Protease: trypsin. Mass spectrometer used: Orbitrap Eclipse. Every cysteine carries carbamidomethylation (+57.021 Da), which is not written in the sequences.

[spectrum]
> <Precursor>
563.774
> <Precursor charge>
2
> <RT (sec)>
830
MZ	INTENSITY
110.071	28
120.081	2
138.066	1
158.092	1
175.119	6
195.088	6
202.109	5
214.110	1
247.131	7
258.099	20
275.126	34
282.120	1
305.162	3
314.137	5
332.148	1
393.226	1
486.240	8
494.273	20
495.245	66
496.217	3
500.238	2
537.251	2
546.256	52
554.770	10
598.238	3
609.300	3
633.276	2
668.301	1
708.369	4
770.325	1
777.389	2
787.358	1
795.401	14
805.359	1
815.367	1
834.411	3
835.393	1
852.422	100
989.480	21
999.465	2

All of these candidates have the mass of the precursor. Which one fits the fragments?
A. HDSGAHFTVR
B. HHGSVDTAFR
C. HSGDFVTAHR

B - HHGSVDTAFR.

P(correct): 99%
Peaks accounted for:
- y1 +R, 175.119
- y3 +AF, 393.226
- y4 +T, 494.273
- y5 +D, 609.300
- y6 +V, 708.369
- y7 +S, 795.401
- y8 +G, 852.422
- y9 +H, 989.480
- y9^2, 495.245
- b2 +HH, 275.126
- b3 +G, 332.148
- b6 +SVD, 633.276
- b8 +TA, 805.359
- y1-NH3, 158.092
- y2-NH3, 305.162
- y7-H2O, 777.389
- y8-H2O, 834.411
- y8-NH3, 835.393
- y9-H2O^2, 486.240
- b3-H2O, 314.137
- b5-H2O, 500.238
- a2, 247.131
- p-H2O^2, 554.770
- internal HG, 195.088
- internal HGS, 282.120
- immonium H, 110.071
- immonium F, 120.081